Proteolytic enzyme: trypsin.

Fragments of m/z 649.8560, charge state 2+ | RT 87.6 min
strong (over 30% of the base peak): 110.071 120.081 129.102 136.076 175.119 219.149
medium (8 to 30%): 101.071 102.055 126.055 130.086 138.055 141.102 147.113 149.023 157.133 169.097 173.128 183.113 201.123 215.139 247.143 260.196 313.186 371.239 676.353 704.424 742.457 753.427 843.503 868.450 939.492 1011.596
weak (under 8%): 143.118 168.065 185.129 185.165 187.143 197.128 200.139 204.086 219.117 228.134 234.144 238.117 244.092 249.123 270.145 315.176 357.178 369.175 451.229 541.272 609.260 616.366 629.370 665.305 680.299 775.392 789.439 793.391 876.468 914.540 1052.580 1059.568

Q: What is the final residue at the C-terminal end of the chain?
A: Residue: lysine (K).

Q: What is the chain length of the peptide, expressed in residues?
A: 11 residues.

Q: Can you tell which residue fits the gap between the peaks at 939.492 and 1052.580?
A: The two peaks differ by 113.088; this matches leucine or isoleucine (L/I), residue mass 113.084.

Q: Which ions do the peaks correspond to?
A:
- 101.071: Imm-Q
- 110.071: Imm-H
- 120.081: Imm-F
- 129.102: y1-H2O
- 130.086: y1-NH3
- 147.113: y1
- 219.149: a2
- 247.143: b2
- 260.196: y2
- 357.178: internal QDL
- 616.366: y5
- 753.427: y6
- 793.391: b7-H2O
- 868.450: y7
- 939.492: y8
- 1052.580: y9

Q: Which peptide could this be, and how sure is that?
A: FVLAN[+0.9840]HQDLLK
ID confidence: 0.99

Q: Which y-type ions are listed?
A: y1, y2, y5, y6, y7, y8 and y9.